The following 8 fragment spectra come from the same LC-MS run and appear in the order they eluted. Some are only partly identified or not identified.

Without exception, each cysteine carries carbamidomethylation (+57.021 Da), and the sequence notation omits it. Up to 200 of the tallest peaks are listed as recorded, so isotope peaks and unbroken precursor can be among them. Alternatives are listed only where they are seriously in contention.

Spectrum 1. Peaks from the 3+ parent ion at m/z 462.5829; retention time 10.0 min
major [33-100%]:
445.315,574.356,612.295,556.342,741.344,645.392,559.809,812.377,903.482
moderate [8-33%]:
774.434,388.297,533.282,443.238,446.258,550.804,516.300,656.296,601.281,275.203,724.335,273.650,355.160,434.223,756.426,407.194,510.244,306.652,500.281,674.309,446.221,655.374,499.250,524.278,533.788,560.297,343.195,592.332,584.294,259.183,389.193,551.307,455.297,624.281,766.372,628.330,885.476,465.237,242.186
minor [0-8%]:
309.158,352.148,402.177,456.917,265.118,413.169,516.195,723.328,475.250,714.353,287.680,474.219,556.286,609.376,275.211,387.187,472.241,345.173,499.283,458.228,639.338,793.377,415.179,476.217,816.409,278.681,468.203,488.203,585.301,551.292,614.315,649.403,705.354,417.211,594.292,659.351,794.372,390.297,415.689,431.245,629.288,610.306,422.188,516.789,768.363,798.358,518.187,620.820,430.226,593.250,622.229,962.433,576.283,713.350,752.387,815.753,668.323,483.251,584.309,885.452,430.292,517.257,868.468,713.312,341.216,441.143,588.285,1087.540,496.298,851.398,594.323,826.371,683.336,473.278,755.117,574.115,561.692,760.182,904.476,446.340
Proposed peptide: (pyro)-EGVSKEEAEGLKK (75%); or something else (25%)
Neutral mass: 1384.727 Da
Peak identities: 445.32 = y4, 574.36 = y5, 612.30 = b6, 556.34 = y5-H2O, 741.34 = b7, 645.39 = y6, 559.81 = y10 2+, 812.38 = b8, 903.48 = y8, 774.43 = y7, 388.30 = y3, 443.24 = y8-H2O 2+, 550.80 = y10-H2O 2+, 516.30 = y9 2+, 355.16 = b4, 756.43 = y7-H2O, 306.65 = b6 2+, 551.31 = y10-H2O 2+ 13C, 885.48 = y8-H2O, 465.24 = b5-H2O, 242.19 = int LK, 723.33 = b7-H2O, 287.68 = y5 2+, 474.22 = int SKEE, 275.21 = y2, 387.19 = int KEE, 458.23 = int KEEA, 278.68 = y5-H2O 2+, 551.29 = y10-NH3 2+, 594.29 = b6-H2O, 713.35 = a7, 483.25 = b5, 584.31 = a6

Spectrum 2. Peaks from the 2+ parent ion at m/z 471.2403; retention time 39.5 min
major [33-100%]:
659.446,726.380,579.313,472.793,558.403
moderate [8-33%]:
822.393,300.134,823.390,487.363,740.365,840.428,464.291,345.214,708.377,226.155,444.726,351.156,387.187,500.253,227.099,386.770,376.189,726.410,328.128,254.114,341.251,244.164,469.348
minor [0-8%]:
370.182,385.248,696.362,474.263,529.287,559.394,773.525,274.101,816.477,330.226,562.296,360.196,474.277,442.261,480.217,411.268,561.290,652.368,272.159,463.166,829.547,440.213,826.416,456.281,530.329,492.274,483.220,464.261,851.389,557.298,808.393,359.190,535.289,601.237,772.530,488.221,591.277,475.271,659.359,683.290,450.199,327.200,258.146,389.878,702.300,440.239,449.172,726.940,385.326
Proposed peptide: TNFSFTPK (99%)
Theoretical neutral mass: 940.4654 Da
Cleavages seen: 6 of 7
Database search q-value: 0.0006
Neutral mass: 940.466 Da
Peak identities: 726.38 = y6, 579.31 = y5, 840.43 = y7, 345.21 = y3, 708.38 = y6-H2O, 226.16 = y2-H2O, 244.16 = y2, 562.30 = y5-NH3, 474.28 = y4-H2O, 492.27 = y4, 483.22 = int FSFT, 450.20 = b4, 327.20 = y3-H2O

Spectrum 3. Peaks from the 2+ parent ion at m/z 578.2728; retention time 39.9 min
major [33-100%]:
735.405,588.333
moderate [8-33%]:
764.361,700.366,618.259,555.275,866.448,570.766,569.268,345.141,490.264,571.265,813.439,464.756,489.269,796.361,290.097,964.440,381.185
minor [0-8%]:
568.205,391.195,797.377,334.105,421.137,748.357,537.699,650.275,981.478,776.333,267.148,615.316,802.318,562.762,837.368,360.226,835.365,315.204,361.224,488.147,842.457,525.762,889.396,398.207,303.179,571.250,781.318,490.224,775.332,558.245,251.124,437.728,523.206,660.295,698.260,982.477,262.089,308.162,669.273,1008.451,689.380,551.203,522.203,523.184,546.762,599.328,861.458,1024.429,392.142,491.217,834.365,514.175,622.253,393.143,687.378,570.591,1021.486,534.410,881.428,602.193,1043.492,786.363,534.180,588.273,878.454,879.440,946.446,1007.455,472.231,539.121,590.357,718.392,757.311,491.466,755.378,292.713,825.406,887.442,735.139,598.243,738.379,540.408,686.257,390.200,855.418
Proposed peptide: SSDMFVENVK (99%)
Theoretical neutral mass: 1154.5278 Da
Cleavages seen: 6 of 9
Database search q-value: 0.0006
Neutral mass: 1154.531 Da
Peak identities: 735.41 = y6, 588.33 = y5, 866.45 = y7, 569.27 = prec-H2O 2+, 489.27 = y4, 290.10 = b3, 964.44 = y8-NH3, 568.21 = b5, 334.11 = int SDM, 421.14 = b4, 981.48 = y8, 360.23 = y3, 982.48 = y8 13C, 393.14 = a4, 472.23 = y4-NH3, 718.39 = y6-NH3

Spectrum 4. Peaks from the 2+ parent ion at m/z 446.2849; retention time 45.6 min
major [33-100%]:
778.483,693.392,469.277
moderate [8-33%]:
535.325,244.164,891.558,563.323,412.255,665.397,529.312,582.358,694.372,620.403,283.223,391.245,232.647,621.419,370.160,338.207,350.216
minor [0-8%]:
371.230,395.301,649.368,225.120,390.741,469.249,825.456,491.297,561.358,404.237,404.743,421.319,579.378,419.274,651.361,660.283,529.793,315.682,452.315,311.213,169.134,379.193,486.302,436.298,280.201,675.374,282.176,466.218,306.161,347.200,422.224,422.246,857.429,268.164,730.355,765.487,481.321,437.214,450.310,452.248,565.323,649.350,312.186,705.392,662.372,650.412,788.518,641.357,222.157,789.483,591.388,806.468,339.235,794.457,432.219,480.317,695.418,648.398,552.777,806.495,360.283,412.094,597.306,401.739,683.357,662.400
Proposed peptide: LLT(-h2o)IGPAPK (90%)
Theoretical neutral mass: 890.5589 Da
Cleavages seen: 6 of 8
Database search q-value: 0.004
Neutral mass: 890.555 Da
Peak identities: 778.48 = y8, 469.28 = y5, 244.16 = y2, 412.26 = y4, 665.40 = y7, 582.36 = y6, 268.16 = int IGP, 452.25 = y5-NH3, 565.32 = y6-NH3, 480.32 = b5, 648.40 = b7

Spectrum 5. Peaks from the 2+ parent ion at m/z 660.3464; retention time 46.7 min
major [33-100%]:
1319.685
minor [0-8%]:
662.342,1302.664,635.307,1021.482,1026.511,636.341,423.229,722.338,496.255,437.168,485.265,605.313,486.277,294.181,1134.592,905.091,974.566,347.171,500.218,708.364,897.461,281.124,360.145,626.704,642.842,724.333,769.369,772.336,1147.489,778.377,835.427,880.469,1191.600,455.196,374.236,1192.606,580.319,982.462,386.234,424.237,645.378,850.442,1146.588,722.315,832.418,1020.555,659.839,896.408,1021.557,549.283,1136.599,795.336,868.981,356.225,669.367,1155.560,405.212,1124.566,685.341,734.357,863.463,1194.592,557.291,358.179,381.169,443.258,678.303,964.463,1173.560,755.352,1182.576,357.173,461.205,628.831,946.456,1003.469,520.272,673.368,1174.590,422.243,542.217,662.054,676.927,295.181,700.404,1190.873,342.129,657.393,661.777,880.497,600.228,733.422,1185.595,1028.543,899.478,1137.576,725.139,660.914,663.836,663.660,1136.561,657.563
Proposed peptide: KGLGEISPDEFK (90%)
Theoretical neutral mass: 1318.6769 Da
Cleavages seen: 9 of 11
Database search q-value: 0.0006
Neutral mass: 1318.678 Da
Peak identities: 1319.69 = prec, 635.31 = y5, 1021.48 = y9, 1026.51 = b10, 423.23 = y3, 722.34 = y6, 485.27 = b5, 294.18 = y2, 897.46 = b9, 835.43 = y7, 1191.60 = y11, 1192.61 = y11 13C, 356.23 = b4, 1155.56 = b11-H2O, 405.21 = y3-H2O, 964.46 = y8, 1173.56 = b11, 946.46 = y8-H2O, 1003.47 = y9-H2O

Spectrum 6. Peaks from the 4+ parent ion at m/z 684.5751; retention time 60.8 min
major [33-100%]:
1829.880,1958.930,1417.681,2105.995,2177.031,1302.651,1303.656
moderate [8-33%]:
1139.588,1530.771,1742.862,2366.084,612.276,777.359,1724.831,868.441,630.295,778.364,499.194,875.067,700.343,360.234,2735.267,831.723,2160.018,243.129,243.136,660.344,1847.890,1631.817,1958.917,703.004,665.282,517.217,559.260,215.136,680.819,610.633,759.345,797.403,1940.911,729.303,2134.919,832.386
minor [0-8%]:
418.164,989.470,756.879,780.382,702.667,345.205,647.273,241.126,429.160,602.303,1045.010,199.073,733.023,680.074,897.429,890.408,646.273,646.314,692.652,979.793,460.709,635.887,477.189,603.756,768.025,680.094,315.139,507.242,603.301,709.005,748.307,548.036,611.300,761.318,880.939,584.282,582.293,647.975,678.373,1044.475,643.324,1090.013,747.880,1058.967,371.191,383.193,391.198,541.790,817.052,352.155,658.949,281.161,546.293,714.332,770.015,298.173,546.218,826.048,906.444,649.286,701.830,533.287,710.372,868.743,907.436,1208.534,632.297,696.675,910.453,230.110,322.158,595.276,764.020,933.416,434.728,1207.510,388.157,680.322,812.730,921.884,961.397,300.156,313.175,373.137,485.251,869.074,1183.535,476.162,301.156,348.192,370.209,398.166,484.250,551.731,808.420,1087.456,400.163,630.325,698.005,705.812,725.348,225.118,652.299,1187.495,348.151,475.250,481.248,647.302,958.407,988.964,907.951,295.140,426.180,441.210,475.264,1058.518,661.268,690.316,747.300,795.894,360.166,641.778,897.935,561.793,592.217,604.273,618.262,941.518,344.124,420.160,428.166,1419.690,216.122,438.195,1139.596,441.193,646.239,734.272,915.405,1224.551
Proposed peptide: IEGAGMAFE(-h2o)SETIDYGTIAHNADGKR (40%); or IEGAGMAFES(-h2o)ETIDYGTIAHNADGKR (30%); or IEGAGMAFESETID(-h2o)YGTIAHNADGKR (10%); or something else (20%)
These differ only in where the modification sits.
Neutral mass: 2734.271 Da
Peak identities (top candidate): 1829.88 = y17-H2O, 1417.68 = y13, 2106.00 = y19, 2177.03 = y20, 1302.65 = y12, 1303.66 = y12 13C, 1139.59 = y11, 1530.77 = y14, 1742.86 = y16-H2O, 612.28 = b7-H2O, 777.36 = b8, 868.44 = y8, 630.30 = b7, 778.36 = b8 13C, 700.34 = y13-H2O 2+, 360.23 = y3, 2735.27 = prec, 831.72 = y24 3+, 2160.02 = y20-NH3, 243.14 = b2, 660.34 = y6, 1847.89 = y17, 1631.82 = y15, 1958.92 = y18, 703.00 = y19 3+ 13C, 559.26 = b6, 215.14 = a2, 759.35 = b8-H2O, 797.40 = y7, 1940.91 = y18-H2O, 756.88 = y14-H2O 2+, 780.38 = y7-NH3, 702.67 = y19 3+, 429.16 = int E(-h2o)SET, 199.07 = int E(-h2o)S, 680.07 = prec-H2O 4+, 880.94 = y16 2+, 643.32 = y6-NH3, 371.19 = b4, 541.79 = y10 2+, 546.29 = y5, 1208.53 = b24-NH3 2+, 322.16 = y6-NH3 2+, 434.73 = y8 2+, 680.32 = prec-NH3 4+, 300.16 = b3, 1187.50 = b12-H2O, 475.26 = y4, 561.79 = y11-NH3 2+

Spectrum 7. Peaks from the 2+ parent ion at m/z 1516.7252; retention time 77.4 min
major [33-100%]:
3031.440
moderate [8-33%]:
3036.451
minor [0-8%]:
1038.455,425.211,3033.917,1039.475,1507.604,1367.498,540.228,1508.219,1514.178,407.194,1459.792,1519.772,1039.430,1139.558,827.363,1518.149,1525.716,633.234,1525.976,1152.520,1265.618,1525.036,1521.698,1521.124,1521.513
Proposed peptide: GAGASATGGIGGNVYNSSVFLLPNGMVDYDK selected as M+1 (35%); or GAGASATGGIGGN(deam)VYNSSVFLLPNGMVDYDK (5%); or GAGASATGGIGGNVYN(deam)SSVFLLPNGMVDYDK (5%); or something else (55%)
Neutral mass: 3031.436 Da (M+1 peak)
Peak identities (top candidate): 3031.44 = prec, 1038.46 = y9, 425.21 = y3, 540.23 = y4, 407.19 = y3-H2O, 827.36 = y7, 1521.70 = b18

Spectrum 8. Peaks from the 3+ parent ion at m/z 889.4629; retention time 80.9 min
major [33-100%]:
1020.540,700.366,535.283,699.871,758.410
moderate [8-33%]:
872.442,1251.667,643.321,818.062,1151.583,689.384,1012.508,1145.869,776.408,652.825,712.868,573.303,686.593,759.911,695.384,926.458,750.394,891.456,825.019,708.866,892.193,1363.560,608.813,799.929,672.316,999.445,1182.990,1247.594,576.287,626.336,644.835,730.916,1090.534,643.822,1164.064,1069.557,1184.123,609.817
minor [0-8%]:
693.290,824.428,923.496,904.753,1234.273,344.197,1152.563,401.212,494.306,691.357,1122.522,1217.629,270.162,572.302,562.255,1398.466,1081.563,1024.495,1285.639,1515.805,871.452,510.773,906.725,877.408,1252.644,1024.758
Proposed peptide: VVDKDDNLVAFSIVMPSFTEALQK (90%)
Theoretical neutral mass: 2665.3673 Da
Cleavages seen: 8 of 23
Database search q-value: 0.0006
Neutral mass: 2665.367 Da
Peak identities: 1020.54 = y9, 700.37 = b13-NH3 2+, 535.28 = b10 2+, 699.87 = b13-H2O 2+, 758.41 = b14 2+, 872.44 = b16 2+, 643.32 = b12-H2O 2+, 1151.58 = y10, 689.38 = y6, 708.87 = b13 2+, 608.81 = b11 2+, 672.32 = b6, 576.29 = y10 2+, 643.82 = b12-H2O 2+ 13C, 1069.56 = b10, 923.50 = y8, 562.26 = int PSFTE, 1285.64 = b12-H2O, 1515.81 = b14, 510.77 = y9 2+

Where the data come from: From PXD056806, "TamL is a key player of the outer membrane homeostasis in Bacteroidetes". Material from Flavobacterium johnsoniae was analysed. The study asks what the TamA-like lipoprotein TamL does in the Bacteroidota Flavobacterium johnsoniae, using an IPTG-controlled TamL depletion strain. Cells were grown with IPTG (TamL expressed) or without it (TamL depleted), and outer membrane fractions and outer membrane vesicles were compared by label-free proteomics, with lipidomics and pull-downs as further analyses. The protease here was trypsin. Acquisition was done on timsTOF Pro.